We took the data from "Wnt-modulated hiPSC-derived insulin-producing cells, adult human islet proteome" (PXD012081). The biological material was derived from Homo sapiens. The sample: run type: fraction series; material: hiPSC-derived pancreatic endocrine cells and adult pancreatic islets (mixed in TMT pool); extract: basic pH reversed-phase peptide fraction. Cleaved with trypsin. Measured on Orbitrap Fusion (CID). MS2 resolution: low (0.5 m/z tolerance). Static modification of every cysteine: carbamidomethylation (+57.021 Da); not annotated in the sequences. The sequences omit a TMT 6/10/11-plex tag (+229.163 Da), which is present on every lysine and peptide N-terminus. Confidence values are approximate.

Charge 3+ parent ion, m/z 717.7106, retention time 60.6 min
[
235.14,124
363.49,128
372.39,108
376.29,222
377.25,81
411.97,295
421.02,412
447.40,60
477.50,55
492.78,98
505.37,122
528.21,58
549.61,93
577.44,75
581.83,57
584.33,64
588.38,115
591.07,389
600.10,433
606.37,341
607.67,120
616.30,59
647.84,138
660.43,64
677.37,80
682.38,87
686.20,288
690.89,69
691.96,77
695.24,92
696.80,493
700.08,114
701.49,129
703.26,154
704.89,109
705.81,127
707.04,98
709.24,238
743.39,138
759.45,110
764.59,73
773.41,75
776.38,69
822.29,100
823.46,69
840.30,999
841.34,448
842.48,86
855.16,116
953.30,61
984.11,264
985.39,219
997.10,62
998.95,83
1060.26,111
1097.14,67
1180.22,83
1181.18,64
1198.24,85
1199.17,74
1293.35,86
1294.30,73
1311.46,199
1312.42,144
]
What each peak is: 376.29 is y1 +K | 606.37 is y3 +TE | 743.39 is y4 +H | 372.39 is y4(2+) | 840.30 is y5 +P | 421.02 is y5(2+) | 953.30 is y6 +L | 477.50 is y6(2+) | 584.33 is y8(2+) +IT | 695.24 is b5 | 855.16 is b6 +C | 492.78 is b7(2+) +E | 549.61 is b8(2+) +I | 600.10 is b9(2+) +T | 1311.46 is b10 +L | 704.89 is b11(2+) +P | 773.41 is b12(2+) +H | 822.29 is y5-18 | 677.37 is b5-18 | 591.07 is b9-18(2+) | 505.37 is y2 or y11(3+) | 377.25 is y1 iso1 | 841.34 is y5 iso1 | 1312.42 is b10 iso1
Best hit: YASSGCEITLPHTEK
Posterior probability: 99%
Mods: only the fixed ones
Chemical formula: C88[13C]8H153N21[15N]2O30S
Monoisotopic mass: 2150.1084 Da
Intensity explained: 51%
Backbone bonds with an ion: 9 of 14
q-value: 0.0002
From protein: E3 ubiquitin-protein ligase SIAH1 (SIAH1, Q8IUQ4)
Protein positions: 100-114
Taxon: Homo sapiens